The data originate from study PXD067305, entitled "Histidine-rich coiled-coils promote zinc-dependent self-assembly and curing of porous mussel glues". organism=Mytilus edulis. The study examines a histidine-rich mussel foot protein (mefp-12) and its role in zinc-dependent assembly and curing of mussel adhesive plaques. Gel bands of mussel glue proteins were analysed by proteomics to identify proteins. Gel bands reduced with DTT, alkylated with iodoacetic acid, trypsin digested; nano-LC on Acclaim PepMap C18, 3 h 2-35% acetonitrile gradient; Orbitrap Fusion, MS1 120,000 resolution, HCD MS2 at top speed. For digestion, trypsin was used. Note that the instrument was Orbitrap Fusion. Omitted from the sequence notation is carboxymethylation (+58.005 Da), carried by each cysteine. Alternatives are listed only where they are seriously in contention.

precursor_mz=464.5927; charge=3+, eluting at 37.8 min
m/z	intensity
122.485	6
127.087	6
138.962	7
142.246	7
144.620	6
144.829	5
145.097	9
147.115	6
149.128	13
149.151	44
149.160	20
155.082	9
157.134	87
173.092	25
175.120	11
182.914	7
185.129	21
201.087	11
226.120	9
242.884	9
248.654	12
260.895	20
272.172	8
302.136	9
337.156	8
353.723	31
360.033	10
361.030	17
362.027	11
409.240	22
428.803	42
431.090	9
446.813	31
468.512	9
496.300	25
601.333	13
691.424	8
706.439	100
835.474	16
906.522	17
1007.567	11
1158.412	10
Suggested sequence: ALEATAEPLHIAR [secure, 99%]
Mods: none
Molecular formula: C61H102N18O19
Calculated mass: 1390.7569 Da
Precursor error: -0.4 ppm
Observed mass: 1390.756 Da
Order not fixed by the main ion series: A1-L2, E3-A4, P8-L9, H10-A12
Fragment ions: 145.097 [internal-AT-CO], 155.082 [internal-AT-H2O], 157.134 [a2], 173.092 [internal-AT], 175.120 [y1], 185.129 [b2], 201.087 [internal-EA], 248.654 [y4++], 302.136 [internal-EAT], 353.723 [y6++], 409.240 [y7-H2O++], 496.300 [y4], 706.439 [y6], 835.474 [y7], 906.522 [y8], 1007.567 [y9]